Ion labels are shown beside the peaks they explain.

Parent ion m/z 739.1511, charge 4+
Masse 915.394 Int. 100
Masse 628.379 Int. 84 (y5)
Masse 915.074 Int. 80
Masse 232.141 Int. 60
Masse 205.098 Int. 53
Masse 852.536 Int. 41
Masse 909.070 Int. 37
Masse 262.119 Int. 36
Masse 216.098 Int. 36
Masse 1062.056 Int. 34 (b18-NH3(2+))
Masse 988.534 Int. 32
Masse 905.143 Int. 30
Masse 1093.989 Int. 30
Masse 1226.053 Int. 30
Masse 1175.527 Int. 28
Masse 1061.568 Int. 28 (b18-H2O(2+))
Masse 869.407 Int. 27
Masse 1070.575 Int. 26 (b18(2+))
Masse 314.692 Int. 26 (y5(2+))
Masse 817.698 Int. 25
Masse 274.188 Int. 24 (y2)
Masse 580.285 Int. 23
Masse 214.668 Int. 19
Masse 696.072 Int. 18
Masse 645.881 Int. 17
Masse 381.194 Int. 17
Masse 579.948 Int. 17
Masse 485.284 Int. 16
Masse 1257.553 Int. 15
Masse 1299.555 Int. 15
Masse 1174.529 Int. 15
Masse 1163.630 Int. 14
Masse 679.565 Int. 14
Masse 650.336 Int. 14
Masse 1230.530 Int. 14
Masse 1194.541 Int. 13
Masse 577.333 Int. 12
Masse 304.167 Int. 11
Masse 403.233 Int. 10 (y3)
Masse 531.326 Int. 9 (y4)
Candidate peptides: {"KIVDQIRPDRQTLMWSATWPKEVR": "60%"}
Neutral mass: 2952.575 Da

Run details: organism=Mus musculus. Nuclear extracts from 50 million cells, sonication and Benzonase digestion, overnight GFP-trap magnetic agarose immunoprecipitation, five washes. Experimental condition: material: nuclear extract; extract: GFP-trap immunoprecipitate. Protease: trypsin. Run on Q Exactive HF-X, fragmented with HCD.